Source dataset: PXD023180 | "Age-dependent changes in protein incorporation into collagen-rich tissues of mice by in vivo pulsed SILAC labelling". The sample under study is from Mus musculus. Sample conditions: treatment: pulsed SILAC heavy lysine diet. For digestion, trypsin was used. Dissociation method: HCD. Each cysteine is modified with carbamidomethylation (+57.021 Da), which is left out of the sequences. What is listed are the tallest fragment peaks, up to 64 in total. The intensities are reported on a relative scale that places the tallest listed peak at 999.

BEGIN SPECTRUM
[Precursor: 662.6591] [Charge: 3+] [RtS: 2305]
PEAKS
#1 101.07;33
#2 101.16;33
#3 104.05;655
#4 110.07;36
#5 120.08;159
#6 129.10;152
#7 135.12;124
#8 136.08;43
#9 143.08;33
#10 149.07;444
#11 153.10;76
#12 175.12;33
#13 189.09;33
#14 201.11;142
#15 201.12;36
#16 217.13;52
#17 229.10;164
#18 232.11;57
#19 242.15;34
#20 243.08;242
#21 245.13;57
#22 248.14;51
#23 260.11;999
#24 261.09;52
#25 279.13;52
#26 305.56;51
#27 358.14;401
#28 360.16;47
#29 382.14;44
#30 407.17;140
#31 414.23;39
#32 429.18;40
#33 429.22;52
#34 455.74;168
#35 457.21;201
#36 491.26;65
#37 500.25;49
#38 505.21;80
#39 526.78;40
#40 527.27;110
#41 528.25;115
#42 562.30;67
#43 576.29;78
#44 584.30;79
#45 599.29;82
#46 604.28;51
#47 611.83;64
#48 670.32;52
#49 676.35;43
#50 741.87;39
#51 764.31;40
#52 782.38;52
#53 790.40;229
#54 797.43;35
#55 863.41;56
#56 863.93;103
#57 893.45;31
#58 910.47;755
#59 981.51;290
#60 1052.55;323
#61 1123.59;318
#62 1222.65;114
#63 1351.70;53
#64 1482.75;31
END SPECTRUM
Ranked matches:
1. MQFPMEVAAAP(ox)GRP(ox)GPP(ox)GK (0.70)
Observed mass: 1984.955 Da
Labelled peaks: immonium Q 101.07, immonium M 104.05, immonium F 120.08, y1-H2O+ 129.10, AA internal 143.08, PM-CO internal 201.11, FP-CO internal 217.13, PM internal 229.10, a2+ 232.11, VAA internal 242.15, b2-NH3+ 243.08, FP internal 245.13, b2+ 260.11, ME internal 261.09, PME internal 358.14, MEV internal 360.16, b3+ 407.17, y4+ 414.23, y9++ 455.74, PMEV internal 457.21, y10++ 491.26, FPME internal 505.21, y11++ 526.78, y16+++ 527.27, PMEVA internal 528.25, y12++ 562.30, y17+++ 576.29, y6+ 584.30, PMEVAA internal 599.29, y13++ 611.83, y14++ 676.35, y15++ 741.87, b6+ 764.31, y16++ 790.40, y8+ 797.43, y17++ 863.93, y9-NH3+ 893.45, y9+ 910.47, y10+ 981.51, y11+ 1052.55, y12+ 1123.59, y13+ 1222.65, y14+ 1351.70, y15+ 1482.75